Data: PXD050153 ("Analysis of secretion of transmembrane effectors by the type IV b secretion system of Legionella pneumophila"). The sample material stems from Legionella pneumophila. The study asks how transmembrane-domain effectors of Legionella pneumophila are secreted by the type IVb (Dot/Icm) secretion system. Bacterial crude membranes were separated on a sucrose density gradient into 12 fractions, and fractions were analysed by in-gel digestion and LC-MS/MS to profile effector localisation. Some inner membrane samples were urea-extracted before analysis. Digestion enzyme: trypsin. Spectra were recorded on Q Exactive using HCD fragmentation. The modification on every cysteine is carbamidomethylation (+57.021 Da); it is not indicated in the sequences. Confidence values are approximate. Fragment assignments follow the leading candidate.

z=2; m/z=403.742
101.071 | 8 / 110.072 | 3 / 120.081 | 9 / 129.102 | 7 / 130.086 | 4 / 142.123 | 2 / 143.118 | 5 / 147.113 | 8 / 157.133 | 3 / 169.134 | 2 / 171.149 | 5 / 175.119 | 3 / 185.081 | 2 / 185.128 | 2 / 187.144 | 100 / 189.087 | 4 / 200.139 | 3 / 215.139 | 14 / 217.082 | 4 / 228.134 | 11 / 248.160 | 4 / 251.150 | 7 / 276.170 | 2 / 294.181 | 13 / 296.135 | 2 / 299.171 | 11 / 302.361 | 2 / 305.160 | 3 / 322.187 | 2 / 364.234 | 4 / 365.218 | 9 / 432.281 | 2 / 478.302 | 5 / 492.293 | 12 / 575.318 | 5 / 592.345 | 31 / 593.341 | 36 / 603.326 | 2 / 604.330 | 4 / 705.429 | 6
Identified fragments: imm F 120.08; y1-H2O 129.10; y1-NH3 130.09; y1 147.11; int(LA-CO) 157.13; int(LA) 185.13; a2 187.14; int(LN-CO) 200.14; b2 215.14; int(LN) 228.13; y2-H2O 276.17; y2 294.18; int(NLA) 299.17; y3 365.22; y4 478.30; y5-NH3 575.32; y5 592.35; y6 705.43
Putative IDs:
1. TLNLAFK, 99%
PTMs: none; Molecular formula: C38H63N9O10; Intensity explained: 67%; Bonds covered: 6 of 6; Protein: ATP-dependent Clp protease ATP-binding subunit ClpA (clpA, A0AAN5Q503); Taxon: Legionella pneumophila; Precursor neutral mass: 805.469 Da; Termini: one end was not made by the enzyme; Residues the ladder does not order: none